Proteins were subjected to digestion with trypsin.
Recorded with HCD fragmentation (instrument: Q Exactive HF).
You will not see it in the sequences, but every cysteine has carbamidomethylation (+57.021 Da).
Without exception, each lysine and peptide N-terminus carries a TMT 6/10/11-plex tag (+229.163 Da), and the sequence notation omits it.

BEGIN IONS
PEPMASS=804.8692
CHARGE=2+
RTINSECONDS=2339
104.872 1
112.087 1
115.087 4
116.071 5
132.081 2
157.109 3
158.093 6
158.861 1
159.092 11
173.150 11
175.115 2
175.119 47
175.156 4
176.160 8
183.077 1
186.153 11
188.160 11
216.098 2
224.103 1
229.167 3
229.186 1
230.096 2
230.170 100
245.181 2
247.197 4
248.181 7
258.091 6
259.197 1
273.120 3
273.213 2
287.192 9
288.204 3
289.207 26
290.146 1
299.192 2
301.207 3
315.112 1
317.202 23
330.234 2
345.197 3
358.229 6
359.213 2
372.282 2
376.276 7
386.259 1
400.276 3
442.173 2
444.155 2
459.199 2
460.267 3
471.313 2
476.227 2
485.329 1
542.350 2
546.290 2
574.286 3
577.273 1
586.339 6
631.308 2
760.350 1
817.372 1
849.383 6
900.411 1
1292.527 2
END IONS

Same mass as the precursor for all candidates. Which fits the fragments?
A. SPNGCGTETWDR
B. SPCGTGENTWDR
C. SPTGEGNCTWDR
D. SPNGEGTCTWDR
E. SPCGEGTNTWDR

SPCGEGTNTWDR, choice E. A count of matched b and y ions gives 6 for A, 8 for B, 6 for C, 6 for D and 11 for E.

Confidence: very strong, 99%
Fragment annotation:
ion	m/z
whole tag	230.170
y_1	175.119
a_1	289.207
b_1	317.202
W immonium	159.092
y_1-NH3	158.093
y_7	849.383
y_2-NH3	273.120
b_3	574.286
y_1-H2O	157.109
b_4	631.308
internal-PCGE	444.155
y_3-NH3	459.199
y_3	476.227
a_3	546.290
y_11	1292.527
b_5	760.350
R-NH3 immonium	112.087
internal-PCG	315.112
y_4	577.273
a_2	386.259
y_2	290.146
b_7-H2O	900.411
b_6	817.372